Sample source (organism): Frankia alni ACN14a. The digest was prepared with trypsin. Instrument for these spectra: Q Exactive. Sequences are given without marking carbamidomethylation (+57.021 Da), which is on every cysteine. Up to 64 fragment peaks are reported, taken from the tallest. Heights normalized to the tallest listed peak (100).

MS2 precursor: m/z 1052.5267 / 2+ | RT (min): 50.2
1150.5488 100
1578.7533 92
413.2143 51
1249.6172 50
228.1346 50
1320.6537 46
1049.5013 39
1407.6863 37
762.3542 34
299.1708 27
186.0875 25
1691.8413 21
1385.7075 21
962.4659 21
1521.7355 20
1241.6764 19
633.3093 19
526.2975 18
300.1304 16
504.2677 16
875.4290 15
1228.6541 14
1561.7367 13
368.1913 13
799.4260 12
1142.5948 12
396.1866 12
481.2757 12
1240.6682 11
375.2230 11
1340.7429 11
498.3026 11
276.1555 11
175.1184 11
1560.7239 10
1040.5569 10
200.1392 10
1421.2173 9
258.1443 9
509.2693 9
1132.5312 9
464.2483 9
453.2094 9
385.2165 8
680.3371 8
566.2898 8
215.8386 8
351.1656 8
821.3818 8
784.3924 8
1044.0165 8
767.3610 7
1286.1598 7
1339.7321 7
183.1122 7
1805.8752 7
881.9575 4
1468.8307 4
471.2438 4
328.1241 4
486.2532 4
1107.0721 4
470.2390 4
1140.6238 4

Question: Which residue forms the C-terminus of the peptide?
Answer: Lysine, K.

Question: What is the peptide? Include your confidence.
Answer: INANLGNSAVTSSIEEEVEK
Certainty: near certain, 99%
Close rivals: none

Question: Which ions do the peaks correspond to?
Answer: 1150.5488 y10, 1578.7533 y15, 413.2143 b4, 1249.6172 y11, 228.1346 b2, 1320.6537 y12, 1049.5013 y9, 1407.6863 y13, 762.3542 y6, 299.1708 b3, 186.0875 internal-NA, 1691.8413 y16, 962.4659 y8, 1521.7355 y14, 633.3093 y5, 526.2975 b5, 300.1304 internal-NAN, 504.2677 y4, 875.4290 y7, 1561.7367 y15-17, 396.1866 b4-17, 375.2230 y3, 498.3026 a5, 276.1555 y2, 1560.7239 y15-18, 200.1392 a2, 258.1443 y2-18, 509.2693 b5-17, 1132.5312 y10-18, 385.2165 a4, 680.3371 b7-17, 566.2898 b6-17, 784.3924 b8, 1044.0165 precursor-17^2, 767.3610 b8-17, 1805.8752 y17, 486.2532 y4-18

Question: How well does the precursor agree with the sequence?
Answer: Error in ppm: +2.7 (calculated m/z 1052.5239).

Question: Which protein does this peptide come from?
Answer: Phosphomethylpyrimidine synthase (thiC, Q0RSJ3), residues 223 to 242.

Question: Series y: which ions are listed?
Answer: y2, y3, y4, y5, y6, y7, y8, y9, y10, y11, y12, y13, y14, y15, y16 and y17.

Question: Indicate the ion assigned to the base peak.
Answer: m/z 1150.5488 is assigned as y10, that is, the last 10 residues (TSSIEEEVEK), charge 1+.